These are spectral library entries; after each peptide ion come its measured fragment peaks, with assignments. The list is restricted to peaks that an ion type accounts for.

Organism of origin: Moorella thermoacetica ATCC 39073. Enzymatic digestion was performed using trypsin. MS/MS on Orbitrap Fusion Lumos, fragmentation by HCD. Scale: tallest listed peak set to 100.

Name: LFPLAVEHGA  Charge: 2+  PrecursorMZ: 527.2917
1) 110.072 <27> [imm. H]
2) 120.081 <44> [imm. F]
3) 143.118 <19> [int. AV-CO]
4) 157.134 <12> [int. LA-CO]
5) 171.113 <14> [int. AV]
6) 183.149 <58> [int. PL-CO]
7) 185.128 <8> [int. LA]
8) 201.123 <12> [int. VE-CO]
9) 211.144 <25> [int. PL]
10) 229.118 <17> [int. VE]
11) 233.165 <74> [a2]
12) 261.159 <20> [b2]
13) 267.110 <7> [int. EH]
14) 282.181 <23> [int. PLA]
15) 284.135 <39> [y3]
16) 300.154 <16> [int. AVE]
17) 397.214 <100> [y8++]
18) 413.176 <13> [y4]
19) 437.215 <9> [int. AVEH]
20) 494.235 <6> [y5-H2O]
21) 512.246 <16> [y5]
22) 583.284 <85> [y6]
23) 647.351 <18> [int. PLAVEH]
24) 696.368 <39> [y7]
25) 793.422 <74> [y8]
Estimated probability: 99%

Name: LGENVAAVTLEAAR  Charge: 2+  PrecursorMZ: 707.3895
1) 143.118 <3> [a2]
2) 171.113 <7> [b2]
3) 175.119 <9> [y1]
4) 186.124 <4> [int. NV-CO]
5) 187.071 <3> [int. GE]
6) 214.119 <3> [int. NV]
7) 226.083 <3> [int. EN-H2O]
8) 244.093 <6> [int. EN]
9) 285.156 <3> [int. NVA]
10) 300.156 <6> [b3]
11) 301.114 <9> [int. GEN]
12) 317.193 <5> [y3]
13) 397.173 <4> [b4-NH3]
14) 400.182 <4> [int. GENV]
15) 414.201 <8> [b4]
16) 446.236 <4> [y4]
17) 485.273 <7> [a5]
18) 496.241 <4> [b5-NH3]
19) 513.270 <10> [b5]
20) 559.318 <5> [y5]
21) 660.367 <22> [y6]
22) 759.437 <25> [y7]
23) 830.474 <46> [y8]
24) 901.511 <100> [y9]
25) 1000.579 <16> [y10]
26) 1114.623 <12> [y11]
27) 1300.676 <4> [y13]
Estimated probability: 99%

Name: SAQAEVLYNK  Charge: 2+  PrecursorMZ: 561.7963
1) 129.102 <100> [y1-H2O]
2) 130.086 <50> [y1-NH3]
3) 131.082 <93> [a2]
4) 136.076 <27> [imm. Y]
5) 147.113 <85> [y1]
6) 159.077 <97> [b2]
7) 244.131 <32> [y2-NH3]
8) 259.141 <33> [a3]
9) 261.156 <68> [y2]
10) 287.138 <35> [b3]
11) 300.158 <24> [int. AEV]
12) 424.220 <61> [y3]
13) 473.753 <46> [y8-H2O++]
14) 537.307 <59> [y4]
15) 636.378 <37> [y5]
16) 765.416 <40> [y6]
17) 836.448 <84> [y7]
18) 964.523 <19> [y8]
Estimated probability: 99%

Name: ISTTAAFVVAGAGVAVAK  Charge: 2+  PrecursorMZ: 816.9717
1) 120.081 <100> [imm. F]
2) 129.103 <49> [y1-H2O]
3) 130.087 <30> [y1-NH3]
4) 147.112 <36> [y1]
5) 201.124 <27> [b2]
6) 388.257 <24> [y4]
7) 544.346 <22> [y6]
8) 607.359 <24> [y14-NH3++]
9) 672.401 <40> [y8]
10) 743.449 <43> [y9]
11) 842.511 <59> [y10]
12) 941.585 <33> [y11]
13) 1088.661 <41> [y12]
14) 1159.688 <28> [y13]
Estimated probability: 99%